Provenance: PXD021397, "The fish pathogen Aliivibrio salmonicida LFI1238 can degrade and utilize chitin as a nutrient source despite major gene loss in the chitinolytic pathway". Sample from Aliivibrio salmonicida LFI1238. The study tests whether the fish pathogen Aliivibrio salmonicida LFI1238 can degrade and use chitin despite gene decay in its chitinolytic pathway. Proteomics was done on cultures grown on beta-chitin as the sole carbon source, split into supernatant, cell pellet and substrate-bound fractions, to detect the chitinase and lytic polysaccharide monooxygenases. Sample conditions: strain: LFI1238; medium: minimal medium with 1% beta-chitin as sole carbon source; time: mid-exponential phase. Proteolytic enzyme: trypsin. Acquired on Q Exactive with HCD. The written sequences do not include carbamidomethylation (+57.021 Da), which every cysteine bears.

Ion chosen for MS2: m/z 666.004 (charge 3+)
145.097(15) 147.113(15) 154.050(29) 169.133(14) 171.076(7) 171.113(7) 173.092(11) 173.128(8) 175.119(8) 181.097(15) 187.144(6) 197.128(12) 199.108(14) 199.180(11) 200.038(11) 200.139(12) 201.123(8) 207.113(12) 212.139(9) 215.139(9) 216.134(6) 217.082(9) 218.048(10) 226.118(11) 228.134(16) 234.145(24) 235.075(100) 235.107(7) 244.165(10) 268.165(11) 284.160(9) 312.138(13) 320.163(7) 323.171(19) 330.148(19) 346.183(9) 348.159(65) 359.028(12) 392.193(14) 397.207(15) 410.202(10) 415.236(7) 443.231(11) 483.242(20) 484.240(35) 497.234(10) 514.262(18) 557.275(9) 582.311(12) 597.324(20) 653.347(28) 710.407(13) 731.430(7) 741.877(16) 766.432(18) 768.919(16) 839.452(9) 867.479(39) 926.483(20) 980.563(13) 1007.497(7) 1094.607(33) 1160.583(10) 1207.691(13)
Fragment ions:
147.113: y1
234.145: y2
397.207: y3
199.108: y3++
484.240: y4
597.324: y5
710.407: y6
839.452: y7
926.483: y8
1160.583: y10
741.877: y13++
173.092: b2
514.262: b5
216.134: y2-H2O
268.165: b3-H2O
497.234: b5-NH3
145.097: a2
323.171: int PPQ
410.202: int PPQS
557.275: int PPQSF
Matches:
#1 ATLNNPPQSFSELLSYSK (very high)
Mods: none
Elemental formula: C89H138N22O30
Monoisotopic mass: 1994.9949 Da
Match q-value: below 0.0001
Measured neutral mass: 1994.990 Da
Residues the ladder does not order: A1-T2, L3-N5, P6-Q8, S9-F10
Apparently also in the isolation window: SM[Oxidation]IIPTMINLTIAVHNGR (3+), giving y1 175.119, b2 235.075, y3 346.183, b3 348.159, y4 483.242, y5 582.311, y6 653.347, y7 766.432, y8 867.479, y9 980.563, y10 1094.607, y11 1207.691